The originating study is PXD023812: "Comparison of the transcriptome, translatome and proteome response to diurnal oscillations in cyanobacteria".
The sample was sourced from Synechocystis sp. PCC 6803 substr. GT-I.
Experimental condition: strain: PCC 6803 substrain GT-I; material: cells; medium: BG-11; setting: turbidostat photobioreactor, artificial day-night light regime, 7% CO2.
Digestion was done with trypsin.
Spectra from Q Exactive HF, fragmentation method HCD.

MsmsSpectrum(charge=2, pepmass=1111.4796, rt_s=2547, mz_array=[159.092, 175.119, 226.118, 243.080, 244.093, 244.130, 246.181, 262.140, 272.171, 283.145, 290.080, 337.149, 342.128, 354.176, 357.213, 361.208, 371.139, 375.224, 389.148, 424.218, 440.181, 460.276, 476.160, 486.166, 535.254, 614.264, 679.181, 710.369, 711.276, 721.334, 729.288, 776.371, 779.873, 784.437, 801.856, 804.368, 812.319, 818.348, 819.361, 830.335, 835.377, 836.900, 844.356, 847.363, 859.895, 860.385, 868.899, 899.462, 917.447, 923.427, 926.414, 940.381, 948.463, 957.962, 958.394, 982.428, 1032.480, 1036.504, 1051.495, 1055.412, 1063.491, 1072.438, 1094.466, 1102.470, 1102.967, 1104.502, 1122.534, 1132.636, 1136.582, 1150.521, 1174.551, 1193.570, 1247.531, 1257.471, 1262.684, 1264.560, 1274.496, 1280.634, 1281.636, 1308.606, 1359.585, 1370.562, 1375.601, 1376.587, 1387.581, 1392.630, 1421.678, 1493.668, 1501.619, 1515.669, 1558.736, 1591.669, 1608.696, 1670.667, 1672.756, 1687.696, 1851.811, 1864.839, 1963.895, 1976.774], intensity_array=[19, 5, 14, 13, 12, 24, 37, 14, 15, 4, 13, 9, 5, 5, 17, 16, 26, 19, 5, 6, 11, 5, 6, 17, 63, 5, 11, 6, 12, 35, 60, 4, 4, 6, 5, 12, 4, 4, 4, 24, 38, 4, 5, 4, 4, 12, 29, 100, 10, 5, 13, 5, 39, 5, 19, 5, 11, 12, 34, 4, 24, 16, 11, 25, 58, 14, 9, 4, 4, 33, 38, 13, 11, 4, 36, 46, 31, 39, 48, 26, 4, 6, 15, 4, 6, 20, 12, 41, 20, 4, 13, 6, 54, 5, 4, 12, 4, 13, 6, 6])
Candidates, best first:
1. C(+39.99)VQDKDTQNSDLNWC(+57.02)EVK | 75%
2. something else | 25%
Observed mass: 2220.945 Da
Explained peaks:
246.181  y2
375.224  y3
535.254  y4
721.334  y5
835.377  y6
948.463  y7
1063.491  y8
1150.521  y9
1264.560  y10
1392.630  y11
1493.668  y12
1608.696  y13
868.899  y14^2+
1851.811  y15
926.414  y15^2+
243.080  b2
371.139  b3
486.166  b4
614.264  b5
729.288  b6
830.335  b7
958.394  b8
1072.438  b9
1274.496  b11
1387.581  b12
1501.619  b13
1687.696  b14
844.356  b14^2+
1976.774  b16
357.213  y3-18
818.348  y6-17
1247.531  y10-17
1375.601  y11-17
1591.669  y13-17
859.895  y14-18^2+
860.385  y14-17^2+
711.276  b6-18
812.319  b7-18
940.381  b8-18
1055.412  b9-17
1257.471  b11-17
1370.562  b12-17
1670.667  b14-17
1359.585  a12
1102.470  parent-18^2+
1102.967  parent-17^2+
244.093  internal QD
244.130  internal DK
290.080  internal C(+57.02)E
389.148  internal C(+57.02)EV
476.160  internal WC(+57.02)E
159.092  immonium W